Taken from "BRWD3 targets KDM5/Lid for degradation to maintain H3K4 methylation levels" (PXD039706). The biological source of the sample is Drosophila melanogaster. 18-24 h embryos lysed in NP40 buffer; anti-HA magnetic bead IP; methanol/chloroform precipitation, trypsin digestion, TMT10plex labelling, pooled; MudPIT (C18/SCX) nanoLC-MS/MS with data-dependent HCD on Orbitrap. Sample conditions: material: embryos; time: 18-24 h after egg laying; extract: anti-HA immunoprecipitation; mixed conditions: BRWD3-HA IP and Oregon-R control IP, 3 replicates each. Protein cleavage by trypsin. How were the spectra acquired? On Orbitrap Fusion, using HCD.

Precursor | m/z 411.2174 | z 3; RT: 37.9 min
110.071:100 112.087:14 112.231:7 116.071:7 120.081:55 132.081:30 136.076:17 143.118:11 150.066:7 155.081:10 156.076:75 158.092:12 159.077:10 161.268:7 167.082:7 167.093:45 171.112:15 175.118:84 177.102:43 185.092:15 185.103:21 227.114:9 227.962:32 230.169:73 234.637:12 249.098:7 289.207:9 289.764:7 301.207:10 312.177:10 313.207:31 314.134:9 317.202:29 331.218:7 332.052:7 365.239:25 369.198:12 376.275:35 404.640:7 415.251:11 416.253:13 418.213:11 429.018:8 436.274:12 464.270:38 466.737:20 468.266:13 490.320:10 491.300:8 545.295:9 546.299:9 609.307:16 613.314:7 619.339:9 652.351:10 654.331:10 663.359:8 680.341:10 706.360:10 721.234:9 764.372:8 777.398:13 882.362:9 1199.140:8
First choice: [+229.1629]-SFNADVH[+57.0215]R (0.90)
Calculated mass: 1230.6308 Da
Mass error: -0.4 ppm
Intensity explained: 42%
Protein match: Large ribosomal subunit protein uL18 (RpL5, Q9W5R8)
Position in protein: 189-196
Measured neutral mass: 1230.630 Da
Order not shown by the fragments: A4-D5
What each peak is:
mz,ion
175.118,y1
369.198,y2
185.103,y2^2+
468.266,y3
234.637,y3^2+
654.331,y5
317.202,b1
464.270,b2
764.372,b5
158.092,y1-17
289.207,a1
436.274,a2
110.071,immonium H
112.087,immonium R-17
120.081,immonium F
230.169,whole tag